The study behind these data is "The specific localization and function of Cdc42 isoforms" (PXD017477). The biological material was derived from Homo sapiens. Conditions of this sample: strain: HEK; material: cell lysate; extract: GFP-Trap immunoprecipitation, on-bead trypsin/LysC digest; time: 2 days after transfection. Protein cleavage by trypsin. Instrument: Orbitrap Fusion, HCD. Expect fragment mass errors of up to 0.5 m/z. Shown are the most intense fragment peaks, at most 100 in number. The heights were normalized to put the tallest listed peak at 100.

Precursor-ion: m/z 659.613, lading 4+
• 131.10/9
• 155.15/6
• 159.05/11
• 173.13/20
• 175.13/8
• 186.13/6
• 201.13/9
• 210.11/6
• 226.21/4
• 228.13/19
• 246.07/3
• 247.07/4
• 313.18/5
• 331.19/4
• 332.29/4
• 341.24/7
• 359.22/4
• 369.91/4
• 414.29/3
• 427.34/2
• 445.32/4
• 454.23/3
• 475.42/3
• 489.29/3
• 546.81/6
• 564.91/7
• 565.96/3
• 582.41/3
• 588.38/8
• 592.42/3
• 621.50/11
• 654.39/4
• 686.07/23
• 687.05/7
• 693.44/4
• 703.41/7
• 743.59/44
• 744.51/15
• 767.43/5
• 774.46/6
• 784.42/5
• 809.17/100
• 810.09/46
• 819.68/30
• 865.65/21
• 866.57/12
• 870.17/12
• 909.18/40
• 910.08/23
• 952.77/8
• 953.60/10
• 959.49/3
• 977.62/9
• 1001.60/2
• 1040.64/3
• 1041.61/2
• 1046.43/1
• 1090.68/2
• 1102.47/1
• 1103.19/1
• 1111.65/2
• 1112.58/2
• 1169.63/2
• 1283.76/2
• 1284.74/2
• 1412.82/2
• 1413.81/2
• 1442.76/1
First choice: VTNVGSLLLTPQENESLFTFLGKK
Conf.: 0.99
PTMs: none
Elemental formula: C120H195N29O37
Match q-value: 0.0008
Measured neutral mass: 2634.423 Da
Ions assigned: a2 at 173.13, b2 at 201.13, b4 at 414.29, y4-H2O at 427.34, y4 at 445.32, b5-NH3 at 454.23, y14³⁺ at 546.81, y5 at 592.42, b7-NH3 at 654.39, y6 at 693.44, b8-NH3 at 767.43, b8 at 784.42, y14²⁺ at 819.68, y15²⁺ at 870.17, y8 at 953.60, y9 at 1040.64, y9 isotope at 1041.61, y20²⁺ at 1111.65, y10 at 1169.63, y11 at 1283.76, y12 at 1412.82, y12 isotope at 1413.81